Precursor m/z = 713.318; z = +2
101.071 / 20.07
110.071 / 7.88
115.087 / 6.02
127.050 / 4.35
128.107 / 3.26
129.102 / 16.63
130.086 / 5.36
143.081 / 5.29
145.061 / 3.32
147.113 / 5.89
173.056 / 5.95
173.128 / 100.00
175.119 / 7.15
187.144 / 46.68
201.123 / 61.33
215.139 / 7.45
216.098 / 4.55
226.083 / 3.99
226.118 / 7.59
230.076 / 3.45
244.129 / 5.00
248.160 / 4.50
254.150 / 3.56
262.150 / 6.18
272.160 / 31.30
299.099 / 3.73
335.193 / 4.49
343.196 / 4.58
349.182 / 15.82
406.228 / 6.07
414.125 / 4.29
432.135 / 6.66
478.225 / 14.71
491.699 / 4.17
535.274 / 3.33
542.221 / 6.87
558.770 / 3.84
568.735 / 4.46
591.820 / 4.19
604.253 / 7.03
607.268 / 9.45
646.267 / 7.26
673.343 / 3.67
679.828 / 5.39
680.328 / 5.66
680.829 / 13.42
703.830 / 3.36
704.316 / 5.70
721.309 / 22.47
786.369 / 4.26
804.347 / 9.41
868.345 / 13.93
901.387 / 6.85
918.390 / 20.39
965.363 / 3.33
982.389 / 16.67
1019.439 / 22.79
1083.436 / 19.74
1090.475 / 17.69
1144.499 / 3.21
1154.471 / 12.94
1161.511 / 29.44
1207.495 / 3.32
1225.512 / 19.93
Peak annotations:
mz,ion
175.119,y1 +R
262.150,y2 +S
349.182,y3 +S
478.225,y4 +E
607.268,y5 +E
721.309,y6 +N
868.345,y7 +M(ox)
982.389,y8 +N
491.699,y8(2+)
1083.436,y9 +T
542.221,y9(2+)
1154.471,y10 +A
1225.512,y11 +A
201.123,b2 +TV
272.160,b3 +A
343.196,b4 +A
804.347,y7-CH4SO
918.390,y8-CH4SO
965.363,y8-NH3
1019.439,y9-CH4SO
1090.475,y10-CH4SO
568.735,y10-H2O(2+)
1161.511,y11-CH4SO
1207.495,y11-H2O
604.253,y11-H2O(2+)
254.150,b3-H2O
173.128,a2
704.316,precursor-H2O(2+)
115.087,AA-CO internal
143.081,AA internal
216.098,TN internal
226.118,AAT-H2O internal
244.129,AAT internal
Peptide call: TVAATNM(ox)NEESSR
Estimated probability: 99%
Theoretical neutral mass: 1424.6202 Da; Share of listed intensity explained: 70%; Precursor neutral mass: 1424.621 Da

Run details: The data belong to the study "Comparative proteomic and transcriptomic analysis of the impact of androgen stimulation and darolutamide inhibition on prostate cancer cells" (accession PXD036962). Source species: Homo sapiens. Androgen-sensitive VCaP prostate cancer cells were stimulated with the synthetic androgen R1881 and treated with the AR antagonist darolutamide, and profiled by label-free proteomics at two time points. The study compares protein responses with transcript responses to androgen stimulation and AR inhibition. The digesting enzyme was trypsin. Measured on Q Exactive Plus (HCD).